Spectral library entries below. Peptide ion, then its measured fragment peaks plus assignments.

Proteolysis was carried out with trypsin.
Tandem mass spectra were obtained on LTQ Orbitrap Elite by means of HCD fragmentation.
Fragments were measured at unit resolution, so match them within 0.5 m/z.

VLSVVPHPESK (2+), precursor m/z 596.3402
MZ 147.07 INT 52 (y1)
MZ 159.17 INT 64
MZ 185.12 INT 770 (a2)
MZ 186.16 INT 68
MZ 187.13 INT 74
MZ 213.11 INT 453 (b2)
MZ 221.07 INT 87
MZ 223.06 INT 64
MZ 234.13 INT 86 (y2)
MZ 235.14 INT 56
MZ 281.26 INT 56
MZ 282.12 INT 261 (b3-H2O)
MZ 283.02 INT 76
MZ 285.02 INT 87
MZ 286.15 INT 141
MZ 287.07 INT 103
MZ 288.03 INT 51
MZ 299.23 INT 69 (y5(2+))
MZ 300.18 INT 237 (b3)
MZ 301.15 INT 84
MZ 347.72 INT 77 (y6(2+))
MZ 355.12 INT 273
MZ 356.11 INT 416
MZ 357.05 INT 529
MZ 358.06 INT 512
MZ 371.34 INT 101 (a4)
MZ 381.27 INT 279 (b4-H2O)
MZ 382.25 INT 49
MZ 385.39 INT 117
MZ 397.43 INT 79 (y7(2+))
MZ 399.25 INT 209 (b4)
MZ 417.99 INT 70
MZ 419.92 INT 70
MZ 442.20 INT 52 (y4-H2O)
MZ 452.36 INT 64
MZ 460.25 INT 424 (y4)
MZ 461.35 INT 139 (y4 isotope)
MZ 470.21 INT 53
MZ 475.00 INT 92
MZ 480.23 INT 56 (b5-H2O)
MZ 481.36 INT 81
MZ 490.45 INT 235 (y9(2+))
MZ 492.25 INT 57
MZ 498.40 INT 86 (b5)
MZ 504.17 INT 96
MZ 515.87 INT 53
MZ 520.27 INT 86
MZ 528.63 INT 49
MZ 541.81 INT 56
MZ 546.62 INT 64
MZ 547.27 INT 109 (y10(2+))
MZ 548.17 INT 60
MZ 565.51 INT 71
MZ 578.13 INT 114
MZ 579.10 INT 146
MZ 587.57 INT 184 (prec-H2O(2+))
MZ 694.35 INT 936 (y6)
MZ 695.31 INT 311 (y6 isotope)
MZ 793.44 INT 361 (y7)
MZ 794.52 INT 123 (y7 isotope)
MZ 892.58 INT 158 (y8)
MZ 979.58 INT 999 (y9)
MZ 980.59 INT 465 (y9 isotope)
MZ 1092.61 INT 82 (y10)
Reliability: secure, 99%

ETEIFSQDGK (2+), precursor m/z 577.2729
MZ 120.11 INT 70 (immonium F)
MZ 129.08 INT 41 (y1-H2O)
MZ 130.05 INT 32
MZ 140.12 INT 66
MZ 147.15 INT 23 (y1)
MZ 158.05 INT 42
MZ 169.09 INT 21
MZ 185.09 INT 103
MZ 195.11 INT 78
MZ 197.14 INT 54
MZ 203.12 INT 130 (a2)
MZ 204.15 INT 127 (y2)
MZ 213.08 INT 196 (b2-H2O)
MZ 215.20 INT 46
MZ 221.06 INT 37
MZ 231.09 INT 117 (b2)
MZ 243.18 INT 47
MZ 244.21 INT 24
MZ 261.13 INT 22
MZ 281.12 INT 22
MZ 285.05 INT 27
MZ 296.16 INT 33
MZ 299.13 INT 32
MZ 314.14 INT 27
MZ 319.19 INT 128 (y3)
MZ 324.17 INT 146
MZ 331.15 INT 22
MZ 341.19 INT 45 (y6(2+))
MZ 342.13 INT 320 (b3-H2O)
MZ 343.13 INT 42
MZ 355.11 INT 221
MZ 360.14 INT 140 (b3)
MZ 365.25 INT 31
MZ 373.13 INT 26
MZ 397.79 INT 35 (y7(2+))
MZ 409.18 INT 49
MZ 427.27 INT 140
MZ 428.30 INT 27
MZ 429.29 INT 38 (y4-H2O)
MZ 430.24 INT 71 (y4-NH3)
MZ 437.26 INT 24
MZ 447.23 INT 89 (y4)
MZ 455.23 INT 118 (b4-H2O)
MZ 456.20 INT 30
MZ 473.29 INT 25 (b4)
MZ 478.25 INT 51
MZ 514.44 INT 31
MZ 516.29 INT 35 (y5-H2O)
MZ 517.26 INT 29
MZ 534.27 INT 580 (y5)
MZ 535.28 INT 104 (y5 isotope)
MZ 536.22 INT 22
MZ 550.49 INT 22
MZ 559.41 INT 24
MZ 663.34 INT 68 (y6-H2O)
MZ 664.35 INT 33
MZ 681.35 INT 999 (y6)
MZ 682.34 INT 284 (y6 isotope)
MZ 794.42 INT 284 (y7)
MZ 795.42 INT 102 (y7 isotope)
MZ 905.50 INT 42 (y8-H2O)
MZ 923.53 INT 226 (y8)
MZ 924.48 INT 108 (y8 isotope)
MZ 1024.63 INT 23 (y9)
Reliability: secure, 99%

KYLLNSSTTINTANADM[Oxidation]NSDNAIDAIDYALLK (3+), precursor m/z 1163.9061
MZ 260.13 INT 216 (y2 or b4(2+))
MZ 373.37 INT 286 (y3)
MZ 405.14 INT 225
MZ 444.39 INT 186 (y4)
MZ 518.40 INT 230 (b4)
MZ 607.38 INT 289 (y5)
MZ 615.28 INT 206
MZ 668.75 INT 151
MZ 669.66 INT 201
MZ 681.41 INT 153
MZ 719.14 INT 149
MZ 722.48 INT 759 (y6)
MZ 752.77 INT 185
MZ 762.21 INT 160
MZ 788.37 INT 205
MZ 797.29 INT 291 (b15(2+))
MZ 835.60 INT 374 (y7)
MZ 880.48 INT 157
MZ 883.49 INT 190
MZ 906.61 INT 315 (y8)
MZ 907.61 INT 290
MZ 926.00 INT 181
MZ 958.96 INT 172
MZ 985.04 INT 173 (y18(2+) or b18(2+))
MZ 1008.49 INT 269 (b9)
MZ 1011.08 INT 220
MZ 1021.64 INT 999 (y9)
MZ 1022.61 INT 360 (y9 isotope)
MZ 1045.47 INT 165
MZ 1077.59 INT 174
MZ 1103.82 INT 165
MZ 1120.20 INT 158
MZ 1121.68 INT 752 (b10)
MZ 1122.66 INT 365 (b10 isotope)
MZ 1134.72 INT 811 (y10)
MZ 1135.74 INT 473 (y10 isotope)
MZ 1136.99 INT 410
MZ 1141.25 INT 146
MZ 1142.82 INT 352 (b21(2+))
MZ 1146.30 INT 233
MZ 1147.17 INT 236
MZ 1153.06 INT 380
MZ 1157.99 INT 163 (prec-H2O(3+))
MZ 1158.82 INT 187
MZ 1176.62 INT 270
MZ 1179.08 INT 324
MZ 1185.54 INT 254 (y22(2+))
MZ 1205.78 INT 205 (y11)
MZ 1206.71 INT 188 (y11 isotope)
MZ 1235.67 INT 365
MZ 1236.72 INT 157
MZ 1292.53 INT 166 (y24(2+) or b24(2+))
MZ 1319.74 INT 429 (y12)
MZ 1320.85 INT 220 (y12 isotope)
MZ 1336.73 INT 223 (b12)
MZ 1407.85 INT 305 (b13)
MZ 1408.81 INT 212 (b13 isotope)
MZ 1434.82 INT 296 (y13)
MZ 1435.79 INT 243 (y13 isotope)
MZ 1521.87 INT 411 (y14 or b14)
MZ 1522.84 INT 405
MZ 1620.05 INT 152
MZ 1635.91 INT 352 (y15)
MZ 1708.89 INT 157
Reliability: secure, 99%